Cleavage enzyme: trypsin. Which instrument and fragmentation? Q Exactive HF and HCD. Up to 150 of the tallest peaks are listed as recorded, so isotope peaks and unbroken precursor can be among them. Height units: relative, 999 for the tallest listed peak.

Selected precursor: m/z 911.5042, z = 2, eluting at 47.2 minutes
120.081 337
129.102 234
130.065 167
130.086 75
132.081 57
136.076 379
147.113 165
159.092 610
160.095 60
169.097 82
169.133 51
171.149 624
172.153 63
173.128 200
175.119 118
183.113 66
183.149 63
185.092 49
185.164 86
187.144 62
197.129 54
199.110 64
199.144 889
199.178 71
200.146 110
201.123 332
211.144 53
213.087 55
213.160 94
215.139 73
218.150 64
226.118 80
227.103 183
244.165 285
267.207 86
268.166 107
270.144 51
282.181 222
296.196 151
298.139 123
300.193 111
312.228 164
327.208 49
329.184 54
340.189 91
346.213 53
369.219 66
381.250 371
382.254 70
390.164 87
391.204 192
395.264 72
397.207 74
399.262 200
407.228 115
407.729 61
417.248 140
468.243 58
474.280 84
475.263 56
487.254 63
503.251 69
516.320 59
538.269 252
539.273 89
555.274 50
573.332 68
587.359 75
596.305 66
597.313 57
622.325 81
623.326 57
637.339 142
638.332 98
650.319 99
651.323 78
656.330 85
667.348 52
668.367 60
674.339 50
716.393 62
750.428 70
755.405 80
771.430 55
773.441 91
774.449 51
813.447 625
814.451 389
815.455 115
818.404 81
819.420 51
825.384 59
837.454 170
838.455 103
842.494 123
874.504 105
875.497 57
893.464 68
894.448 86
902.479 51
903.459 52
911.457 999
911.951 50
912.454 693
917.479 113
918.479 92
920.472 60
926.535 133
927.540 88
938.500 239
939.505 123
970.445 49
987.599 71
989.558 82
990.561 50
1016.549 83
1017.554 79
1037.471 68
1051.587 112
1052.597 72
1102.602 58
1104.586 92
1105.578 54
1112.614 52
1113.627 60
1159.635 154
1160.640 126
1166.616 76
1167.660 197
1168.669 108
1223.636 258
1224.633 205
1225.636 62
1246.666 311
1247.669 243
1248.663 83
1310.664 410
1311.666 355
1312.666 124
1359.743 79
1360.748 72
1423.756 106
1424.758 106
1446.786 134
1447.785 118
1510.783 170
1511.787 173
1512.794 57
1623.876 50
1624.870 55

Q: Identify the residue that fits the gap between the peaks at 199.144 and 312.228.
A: The observed gap, 113.084, agrees with the residue mass of leucine or isoleucine (L/I), 113.084.

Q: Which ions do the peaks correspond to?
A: 120.081 = immonium F | 129.102 = y1-18 | 130.086 = y1-17 | 147.113 = y1 | 171.149 = a2 | 172.153 = a2 iso1 | 199.144 = b2 | 200.146 = b2 iso1 | 244.165 = y2 | 282.181 = internal VIS-18 | 300.193 = internal VIS | 312.228 = b3 | 381.250 = b4-18 | 382.254 = b4-18 iso1 | 391.204 = y3 | 399.262 = b4 | 538.269 = y4 | 539.273 = y4 iso1 | 637.339 = y5 | 750.428 = y6 | 771.430 = b8 | 837.454 = y7 | 838.455 = y7 iso1 | 874.504 = y8-64 | 938.500 = y8 | 939.505 = y8 iso1 | 1051.587 = y9 | 1052.597 = y9 iso1 | 1159.635 = y11-64 | 1160.640 = y11-64 iso1 | 1166.616 = y10 | 1167.660 = b12-18 | 1168.669 = b12-18 iso1 | 1223.636 = y11 | 1224.633 = y11 iso1 | 1225.636 = y11 iso2 | 1246.666 = y12-64 | 1247.669 = y12-64 iso1 | 1248.663 = y12-64 iso2 | 1310.664 = y12 | 1311.666 = y12 iso1 | 1312.666 = y12 iso2 | 1423.756 = y13 | 1424.758 = y13 iso1 | 1446.786 = y14-64 | 1447.785 = y14-64 iso1 | 1510.783 = y14 | 1511.787 = y14 iso1 | 1512.794 = y14 iso2 | 1623.876 = y15 | 1624.870 = y15 iso1

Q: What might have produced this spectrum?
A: VVISLSGDLTSLVFM[Oxidation]PK
Match confidence: 99%
Lower-ranked matches: none found

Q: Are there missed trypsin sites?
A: No missed sites.

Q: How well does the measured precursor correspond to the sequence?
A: Calculated m/z: 911.5052; error: -1.1 ppm.

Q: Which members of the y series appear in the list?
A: y1, y2, y3, y4, y5, y6, y7, y8, y9, y10, y11, y12, y13, y14 and y15.

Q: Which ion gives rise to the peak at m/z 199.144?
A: The m/z 199.144 peak is b2, meaning the first 2 residues (VV), charge 1+.